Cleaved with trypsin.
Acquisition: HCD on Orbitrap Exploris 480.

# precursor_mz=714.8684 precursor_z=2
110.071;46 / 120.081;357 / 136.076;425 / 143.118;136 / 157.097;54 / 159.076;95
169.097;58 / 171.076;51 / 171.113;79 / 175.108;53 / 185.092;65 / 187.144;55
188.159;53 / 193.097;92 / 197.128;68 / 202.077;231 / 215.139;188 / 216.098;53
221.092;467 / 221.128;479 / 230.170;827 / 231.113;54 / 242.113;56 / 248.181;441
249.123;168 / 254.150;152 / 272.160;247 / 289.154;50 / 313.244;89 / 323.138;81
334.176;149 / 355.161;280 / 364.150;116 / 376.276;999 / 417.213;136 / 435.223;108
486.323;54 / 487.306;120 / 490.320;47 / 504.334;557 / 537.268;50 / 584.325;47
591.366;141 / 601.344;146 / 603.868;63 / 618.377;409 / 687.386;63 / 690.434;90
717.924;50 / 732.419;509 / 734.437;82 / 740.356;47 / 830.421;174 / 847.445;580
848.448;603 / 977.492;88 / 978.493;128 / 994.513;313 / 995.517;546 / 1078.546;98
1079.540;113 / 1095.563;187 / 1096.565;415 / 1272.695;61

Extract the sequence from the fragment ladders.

A precursor at m/z 714.8684 with charge 2+ means a neutral mass of 1427.722 Da.

Take water plus a proton (19.018) as the start and read the y series from the C-terminus:
y1 376.276: +357.258 = K(+229.16)
y2 504.334: +128.058 = Q
y3 618.377: +114.043 = N
y4 732.419: +114.042 = N
y5 847.445: +115.026 = D
y6 994.513: +147.068 = F
y7 1095.563: +101.050 = T
MH+ - last y ion: 333.17 = a gap consistent with F + W

b series, N-terminal end first, starting from the mass of a proton (1.007):
b2 221.092: +220.085 = a gap consistent with G + Y
b3 334.176: +113.084 = L/I
b4 435.223: +101.047 = T

Result: {220.085}LTFDNNQK[TMT6plex], incomplete where a mass is shown. I and L are not distinguished.

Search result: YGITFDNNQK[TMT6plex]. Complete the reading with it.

- YG: calculated 220.085, observed 220.085
Its calculated mass is 1427.725 Da, and the precursor gives 1427.722.

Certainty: 99%
Labelled peaks: 120.081 (imm F), 136.076 (imm Y), 143.118 (GI-CO internal), 171.113 (GI internal), 187.144 (IT-CO internal), 193.097 (a2+), 197.128 (IT-H2O internal), 215.139 (IT internal), 221.092 (b2+), 221.128 (TF-CO internal), 230.170 (tag ion), 231.113 (TF-H2O internal), 249.123 (TF internal), 254.150 (GIT-H2O internal), 272.160 (GIT internal), 334.176 (b3+), 364.150 (TFD internal), 376.276 (y1+), 417.213 (b4-H2O+), 435.223 (b4+), 486.323 (y2-H2O+), 487.306 (y2-NH3+), 504.334 (y2+), 601.344 (y3-NH3+), 618.377 (y3+), 732.419 (y4+), 830.421 (y5-NH3+), 847.445 (y5+), 848.448 (y5+ iso1), 977.492 (y6-NH3+), 994.513 (y6+), 1095.563 (y7+)